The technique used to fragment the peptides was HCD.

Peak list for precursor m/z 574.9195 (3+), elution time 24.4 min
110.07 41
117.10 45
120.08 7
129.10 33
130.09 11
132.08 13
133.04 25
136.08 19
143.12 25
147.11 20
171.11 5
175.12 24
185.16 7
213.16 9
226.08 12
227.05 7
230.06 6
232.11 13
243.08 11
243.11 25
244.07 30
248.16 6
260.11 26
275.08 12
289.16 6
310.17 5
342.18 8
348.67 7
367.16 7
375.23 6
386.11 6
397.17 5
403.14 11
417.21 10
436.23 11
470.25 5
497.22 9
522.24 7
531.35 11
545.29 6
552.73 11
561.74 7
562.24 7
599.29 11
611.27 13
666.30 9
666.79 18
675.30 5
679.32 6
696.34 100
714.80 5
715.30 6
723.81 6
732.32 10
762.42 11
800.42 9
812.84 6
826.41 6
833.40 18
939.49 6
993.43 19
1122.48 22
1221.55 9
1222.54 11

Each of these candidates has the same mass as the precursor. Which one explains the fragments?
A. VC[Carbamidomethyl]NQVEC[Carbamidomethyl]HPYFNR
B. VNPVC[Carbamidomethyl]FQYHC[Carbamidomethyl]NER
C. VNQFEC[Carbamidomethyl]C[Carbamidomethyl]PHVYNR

A, peptide VC[Carbamidomethyl]NQVEC[Carbamidomethyl]HPYFNR. Matching the b and y ions to the spectrum gives 17 for A, 2 for B and 3 for C.

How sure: 99%
Labelled peaks:
y5	696.34
H immonium	110.07
b2	260.11
internal NQ	243.11
C(cam) immonium	133.04
y1	175.12
y8	1122.48
y7	993.43
Y immonium	136.08
y10-NH3++	666.79
y6	833.40
y9++	611.27
a2	232.11
internal C[Carbamidomethyl]N	275.08
internal C[Carbamidomethyl]NQ	403.14
y8-H2O++	552.73
y4	599.29
y3	436.23
y11++	732.32
y6++	417.21
y7++	497.22
y10-H2O++	666.30
y9	1221.55
internal NQV	342.18
F immonium	120.08
y8++ iso1	562.24
y8++	561.74
y5++	348.67
y5-NH3	679.32
y2	289.16
y11-NH3++	723.81
y10++	675.30